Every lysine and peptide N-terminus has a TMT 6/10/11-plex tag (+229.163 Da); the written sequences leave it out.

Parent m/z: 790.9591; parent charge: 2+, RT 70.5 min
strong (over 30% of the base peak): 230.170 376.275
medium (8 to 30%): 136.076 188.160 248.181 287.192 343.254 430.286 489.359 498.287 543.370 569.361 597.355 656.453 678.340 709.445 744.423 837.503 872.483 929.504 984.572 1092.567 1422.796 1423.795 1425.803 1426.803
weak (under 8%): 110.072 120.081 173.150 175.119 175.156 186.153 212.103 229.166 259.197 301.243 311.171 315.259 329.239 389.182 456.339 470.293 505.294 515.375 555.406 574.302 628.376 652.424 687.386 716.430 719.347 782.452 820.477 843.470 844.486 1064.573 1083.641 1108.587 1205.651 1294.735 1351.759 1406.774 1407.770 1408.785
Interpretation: GPNVFQGYLK [99%]
PTMs: only the fixed ones
Monoisotopic mass: 1579.9128 Da
Error: -5.8 ppm
Intensity explained: 60%
Backbone bonds with an ion: 8 of 9
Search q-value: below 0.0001
Protein: Long-chain-fatty-acid--CoA ligase (ACSL1, A0A9L0S9A9)
Residues: 554-563
Precursor neutral mass: 1579.904 Da
Fragment ions:
  120.081 imm F
  136.076 imm Y
  230.170 cleaved tag
  259.197 a1
  287.192 b1
  311.171 int. PNV
  376.275 y1
  470.293 a3
  489.359 y2
  498.287 b3
  569.361 a4
  597.355 b4
  652.424 y3
  709.445 y4
  716.430 a5
  744.423 b5
  782.452 prec-NH3++
  820.477 y5-NH3
  837.503 y5
  844.486 a6
  872.483 b6
  929.504 b7
  984.572 y6
  1064.573 a8
  1083.641 y7
  1092.567 b8
  1205.651 b9
  1294.735 y9

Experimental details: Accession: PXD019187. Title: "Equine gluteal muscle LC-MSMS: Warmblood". The sample was prepared from Equus caballus. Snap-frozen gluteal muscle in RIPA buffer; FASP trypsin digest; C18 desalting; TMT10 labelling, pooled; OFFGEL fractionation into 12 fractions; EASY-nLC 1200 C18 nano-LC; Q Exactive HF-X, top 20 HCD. The sample: strain: Warmblood; material: gluteus medius muscle; mixed groups: myofibrillar myopathy and control horses in one TMT10 set; extract: RIPA buffer protein extract, tryptic peptides. Protease: trypsin.